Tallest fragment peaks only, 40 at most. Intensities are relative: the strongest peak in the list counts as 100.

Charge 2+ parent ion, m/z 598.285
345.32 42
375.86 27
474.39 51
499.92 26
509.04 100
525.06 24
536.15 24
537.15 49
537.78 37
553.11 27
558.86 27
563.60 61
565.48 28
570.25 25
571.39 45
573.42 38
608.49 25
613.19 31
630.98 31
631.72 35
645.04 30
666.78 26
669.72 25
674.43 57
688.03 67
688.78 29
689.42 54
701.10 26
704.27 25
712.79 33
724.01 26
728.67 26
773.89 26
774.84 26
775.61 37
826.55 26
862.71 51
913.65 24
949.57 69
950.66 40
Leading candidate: DMSSTTVEGLR (very strong)
PTMs: none; Chemical formula: C47H82N14O20S; Explained intensity: 26%; Backbone bonds with an ion: 7 of 10; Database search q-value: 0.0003; Protein's organism: Haloferax volcanii; Precursor neutral mass: 1194.555 Da; Residues the ladder does not order: D1-M2, G9-R11
Fragment ions: [(345.32, "y3"), (474.39, "y4"), (573.42, "y5"), (674.43, "y6"), (775.61, "y7"), (862.71, "y8"), (949.57, "y9"), (950.66, "y9 isotope")]

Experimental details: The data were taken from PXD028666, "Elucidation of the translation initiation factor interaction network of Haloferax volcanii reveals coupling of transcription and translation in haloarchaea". Source organism: Haloferax volcanii. Conditions of this sample: material: cytoplasmic extract, nickel affinity eluate; extract: His6-tag co-affinity isolation, tryptic digest. Digestion was done with trypsin. The fragmentation method was CID, and the measurements were made on LTQ Orbitrap Velos. Expect fragment mass errors of up to 0.5 m/z.